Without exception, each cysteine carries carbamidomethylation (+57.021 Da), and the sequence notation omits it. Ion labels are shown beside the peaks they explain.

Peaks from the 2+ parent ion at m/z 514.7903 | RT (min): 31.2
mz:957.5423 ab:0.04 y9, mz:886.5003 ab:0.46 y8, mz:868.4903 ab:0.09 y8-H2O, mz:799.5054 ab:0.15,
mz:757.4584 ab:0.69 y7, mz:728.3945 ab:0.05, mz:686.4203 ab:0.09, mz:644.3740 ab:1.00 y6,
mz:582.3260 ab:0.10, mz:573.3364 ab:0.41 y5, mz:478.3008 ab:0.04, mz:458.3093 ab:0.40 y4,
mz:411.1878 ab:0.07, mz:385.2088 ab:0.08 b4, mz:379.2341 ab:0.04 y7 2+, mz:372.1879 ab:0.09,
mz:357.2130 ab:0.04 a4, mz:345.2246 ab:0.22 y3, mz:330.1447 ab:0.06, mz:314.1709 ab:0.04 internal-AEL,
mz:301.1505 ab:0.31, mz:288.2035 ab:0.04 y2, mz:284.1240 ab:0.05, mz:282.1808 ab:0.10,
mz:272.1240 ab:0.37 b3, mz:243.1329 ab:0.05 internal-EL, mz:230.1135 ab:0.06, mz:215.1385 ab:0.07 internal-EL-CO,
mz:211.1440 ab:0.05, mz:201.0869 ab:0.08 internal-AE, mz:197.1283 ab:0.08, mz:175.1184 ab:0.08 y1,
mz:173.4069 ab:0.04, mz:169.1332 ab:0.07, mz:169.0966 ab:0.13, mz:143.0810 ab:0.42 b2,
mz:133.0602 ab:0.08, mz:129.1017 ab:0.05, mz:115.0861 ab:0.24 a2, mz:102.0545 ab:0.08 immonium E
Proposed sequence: AAELADLGLR
Reliability: secure, 99%
Could also be: none close
Mods: none | Elemental formula: C44H77N13O15 | Monoisotopic mass: 1027.5662 Da | Matched intensity: 75% | Bond coverage: 9 of 9 | Taxon: Ferrimicrobium acidiphilum | Precursor neutral mass: 1027.566 Da | Order taken from the database: none

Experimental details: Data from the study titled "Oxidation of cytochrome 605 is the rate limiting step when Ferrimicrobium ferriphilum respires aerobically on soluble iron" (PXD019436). Sample from Ferrimicrobium acidiphilum DSM 19497. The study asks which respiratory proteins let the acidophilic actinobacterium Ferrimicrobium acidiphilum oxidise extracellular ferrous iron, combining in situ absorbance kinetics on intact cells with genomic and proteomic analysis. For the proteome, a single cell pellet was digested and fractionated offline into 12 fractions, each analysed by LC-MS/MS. The sample: strain: DSM 19497; material: cells. Digestion protease: trypsin. Acquired on Orbitrap Fusion with HCD.